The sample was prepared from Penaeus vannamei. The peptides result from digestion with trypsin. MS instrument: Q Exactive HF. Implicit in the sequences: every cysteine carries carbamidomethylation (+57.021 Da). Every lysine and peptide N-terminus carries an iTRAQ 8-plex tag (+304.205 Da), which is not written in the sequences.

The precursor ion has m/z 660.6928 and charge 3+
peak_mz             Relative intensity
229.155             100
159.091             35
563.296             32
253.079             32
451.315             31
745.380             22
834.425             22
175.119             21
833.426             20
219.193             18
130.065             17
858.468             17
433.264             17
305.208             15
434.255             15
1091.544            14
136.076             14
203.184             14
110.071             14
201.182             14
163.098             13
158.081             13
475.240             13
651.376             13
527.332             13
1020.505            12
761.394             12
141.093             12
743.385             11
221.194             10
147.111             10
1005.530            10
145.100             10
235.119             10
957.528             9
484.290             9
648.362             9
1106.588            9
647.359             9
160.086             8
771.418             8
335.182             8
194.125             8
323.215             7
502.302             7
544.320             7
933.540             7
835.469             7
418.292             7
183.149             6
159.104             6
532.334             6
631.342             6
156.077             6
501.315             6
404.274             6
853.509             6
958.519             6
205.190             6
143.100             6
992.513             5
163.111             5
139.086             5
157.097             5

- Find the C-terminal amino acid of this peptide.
  Arginine (R).

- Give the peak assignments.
  175.12 y1, 502.30 y4, 631.34 y5, 745.38 y6, 858.47 y7, 1005.53 y8, 1106.59 y9, 434.26 b1, 563.30 b2, 761.39 b4, 484.29 y4-18, 743.39 b4-18, 957.53 b6-18

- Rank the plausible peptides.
  1. EEPTLTFINEEVVR: 99%

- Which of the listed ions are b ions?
  b1, b2 and b4.

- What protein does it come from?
  Protein kinase C (A0A346T655), residues 704 to 717; the same sequence is also encoded elsewhere (other genes: 1).

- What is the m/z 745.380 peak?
  Peak at m/z 745.380, assigned y6: the last 6 residues (NEEVVR), charge 1+.

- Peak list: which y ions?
  y1, y4, y5, y6, y7, y8 and y9.